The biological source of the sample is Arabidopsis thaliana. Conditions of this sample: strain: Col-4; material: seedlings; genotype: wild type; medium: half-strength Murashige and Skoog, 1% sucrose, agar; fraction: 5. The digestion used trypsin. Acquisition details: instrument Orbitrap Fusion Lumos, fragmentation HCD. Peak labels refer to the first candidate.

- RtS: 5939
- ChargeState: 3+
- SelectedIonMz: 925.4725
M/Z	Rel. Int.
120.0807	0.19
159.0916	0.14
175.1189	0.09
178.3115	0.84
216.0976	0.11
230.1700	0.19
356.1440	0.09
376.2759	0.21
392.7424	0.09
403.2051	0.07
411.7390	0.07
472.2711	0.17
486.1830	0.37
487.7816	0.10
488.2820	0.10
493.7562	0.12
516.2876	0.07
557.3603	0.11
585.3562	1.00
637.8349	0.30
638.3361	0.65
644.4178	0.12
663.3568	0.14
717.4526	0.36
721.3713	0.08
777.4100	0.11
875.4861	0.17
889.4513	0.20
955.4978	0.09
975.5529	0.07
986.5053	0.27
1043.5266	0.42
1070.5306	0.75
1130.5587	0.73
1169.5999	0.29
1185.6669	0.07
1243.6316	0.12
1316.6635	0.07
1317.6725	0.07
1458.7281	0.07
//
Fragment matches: {"y1": 175.1189, "y3": 403.2051, "y4": 516.2876, "y5": 663.3568, "y7": 889.4513, "y8": 986.5053, "y8 2+": 493.7562, "y9": 1043.5266, "y10": 1130.5587, "y11": 1243.6316, "y13": 1458.7281, "b3": 472.2711, "b4": 585.3562, "b8": 955.4978, "b9": 1070.5306, "b10": 1169.5999, "b11": 1316.6635, "a4": 557.3603, "int SQ": 216.0976, "int PSADD": 486.1830, "imm(F)": 120.0807, "cleaved tag": 230.1700, "b11 M+1": 1317.6725}
Possible peptides:
1. [TMT6plex]-NAGLPSADDVFSQISGPPEFLNNR (secure, 99%)
PTMs: a TMT 6/10/11-plex tag on the N-terminus | Molecular formula: C119[13C]4H189N32[15N]O40 | Precursor mass error: +3.0 ppm | Explained intensity: 62% | Bond coverage: 15 of 23 | Observed mass: 2773.396 Da | Order not fixed by the main ion series: N1-G3, P5-D8, S12-Q13, P18-E19